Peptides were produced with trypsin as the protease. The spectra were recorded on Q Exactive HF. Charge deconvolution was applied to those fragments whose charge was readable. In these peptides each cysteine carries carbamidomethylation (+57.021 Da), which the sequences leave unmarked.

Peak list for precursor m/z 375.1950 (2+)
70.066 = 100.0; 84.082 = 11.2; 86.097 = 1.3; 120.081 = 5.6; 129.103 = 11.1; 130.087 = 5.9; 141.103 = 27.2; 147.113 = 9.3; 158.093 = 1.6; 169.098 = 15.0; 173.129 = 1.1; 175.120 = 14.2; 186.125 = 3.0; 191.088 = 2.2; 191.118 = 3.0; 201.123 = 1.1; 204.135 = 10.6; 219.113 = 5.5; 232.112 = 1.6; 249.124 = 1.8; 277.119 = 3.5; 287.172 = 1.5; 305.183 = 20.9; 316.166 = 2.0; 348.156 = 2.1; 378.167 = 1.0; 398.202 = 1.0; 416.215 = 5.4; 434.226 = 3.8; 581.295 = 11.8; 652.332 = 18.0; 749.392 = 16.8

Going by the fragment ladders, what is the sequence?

Converting the precursor at m/z 375.1950 (2+) to neutral mass gives 748.375 Da.

y series | from C-terminus | start H2O + H+ (19.018):
y1 147.113: +128.095 = K
y2 204.135: +57.022 = G
y3 305.183: +101.048 = T
y4 434.226: +129.043 = E
y5 581.295: +147.069 = F
y6 652.332: +71.037 = A
Delta (MH+ - last y): 97.05 = P

b series, read from the N-terminus, beginning at a proton (1.007):
b2 169.098: +168.091 = a gap consistent with A + P
b3 316.166: +147.068 = F

This spectrum was matched to PAFETGK, which has a computed mass of 748.376 Da.

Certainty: firm, 99%
Fragment annotation: 70.066 -> imm(P), 84.082 -> imm(K-NH3), 120.081 -> imm(F), 129.103 -> y(1)-H2O, 130.087 -> y(1)-NH3, 141.103 -> a(2), 147.113 -> y(1), 169.098 -> b(2), 186.125 -> y(2)-H2O, 191.118 -> internal-AF-CO, 204.135 -> y(2), 219.113 -> internal-AF, 249.124 -> internal-FE-CO, 277.119 -> internal-FE, 287.172 -> y(3)-H2O, 305.183 -> y(3), 316.166 -> b(3), 348.156 -> internal-AFE, 378.167 -> internal-FET, 416.215 -> y(4)-H2O, 434.226 -> y(4), 581.295 -> y(5), 652.332 -> y(6)